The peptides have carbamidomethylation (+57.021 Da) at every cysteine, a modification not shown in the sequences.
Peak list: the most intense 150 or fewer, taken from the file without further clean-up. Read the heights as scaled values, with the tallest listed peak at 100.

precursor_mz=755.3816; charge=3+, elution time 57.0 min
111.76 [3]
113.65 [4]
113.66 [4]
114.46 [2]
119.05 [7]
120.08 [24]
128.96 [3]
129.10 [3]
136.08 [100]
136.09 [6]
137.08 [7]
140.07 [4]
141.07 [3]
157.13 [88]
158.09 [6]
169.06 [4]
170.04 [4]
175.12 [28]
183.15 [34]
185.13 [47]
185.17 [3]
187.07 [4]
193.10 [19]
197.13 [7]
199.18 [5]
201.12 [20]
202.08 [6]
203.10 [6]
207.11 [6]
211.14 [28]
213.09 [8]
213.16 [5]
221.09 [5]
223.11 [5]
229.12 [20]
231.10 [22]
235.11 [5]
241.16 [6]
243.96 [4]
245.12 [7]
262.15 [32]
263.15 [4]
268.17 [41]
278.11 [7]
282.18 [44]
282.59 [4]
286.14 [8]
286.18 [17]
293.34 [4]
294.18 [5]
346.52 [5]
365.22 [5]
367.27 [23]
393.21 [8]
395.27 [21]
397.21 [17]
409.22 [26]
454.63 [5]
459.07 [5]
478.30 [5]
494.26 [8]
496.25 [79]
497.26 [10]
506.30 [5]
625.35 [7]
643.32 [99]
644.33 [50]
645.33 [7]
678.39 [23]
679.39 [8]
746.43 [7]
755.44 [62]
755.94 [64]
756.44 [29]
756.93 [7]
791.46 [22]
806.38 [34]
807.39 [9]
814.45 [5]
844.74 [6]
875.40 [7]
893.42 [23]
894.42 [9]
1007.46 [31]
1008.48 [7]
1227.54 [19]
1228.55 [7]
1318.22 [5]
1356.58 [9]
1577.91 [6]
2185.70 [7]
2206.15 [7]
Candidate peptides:
  ALTEPLAIVEGYNSYFSFSR, probability 0.99
Mods: none; Chemical formula: C105H154N24O32; Theoretical neutral mass: 2263.1161 Da; Mass error: +3.0 ppm; Share of listed intensity explained: 76%; Backbone bonds with an ion: 12 of 19; From protein: DNA-(apurinic or apyrimidinic site) endonuclease 2 (APEX2, Q9UBZ4); Neutral mass: 2263.123 Da; Order taken from the database: A1-L2, E4-V9, G11-Y12
Peak assignments:
immonium F	120.08
immonium Y	136.08
immonium Y iso1	137.08
a2+	157.13
y1-NH3+	158.09
internal-EG-H2O	169.06
y1+	175.12
internal-PL-CO	183.15
b2+	185.13
internal-IV-CO	185.17
internal-EG	187.07
internal-GY-CO	193.10
internal-VE-CO	201.12
internal-NS	202.08
internal-TE-CO	203.10
internal-FS-CO	207.11
internal-PL	211.14
internal-TE-H2O	213.09
internal-IV	213.16
internal-GY	221.09
internal-VE	229.12
internal-TE	231.10
internal-FS	235.11
y2-NH3+	245.12
y2+	262.15
y2+ iso1	263.15
b3-H2O+	268.17
internal-YN	278.11
internal-PLA	282.18
internal-VEG	286.14
b3+	286.18
internal-PLAI	395.27
b4-H2O+	397.21
y3+	409.22
b5-H2O+	494.26
y4+	496.25
y4+ iso1	497.26
y5+	643.32
y5+ iso1	644.33
y5+ iso2	645.33
b7-H2O+	678.39
b7-H2O+ iso1	679.39
b8-H2O+	791.46
y6+	806.38
y6+ iso1	807.39
y7-H2O+	875.40
y7+	893.42
y7+ iso1	894.42
y8+	1007.46
y10+	1227.54
y10+ iso1	1228.55
y11+	1356.58

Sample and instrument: Sampled organism(s): Homo sapiens. Fragmented by HCD.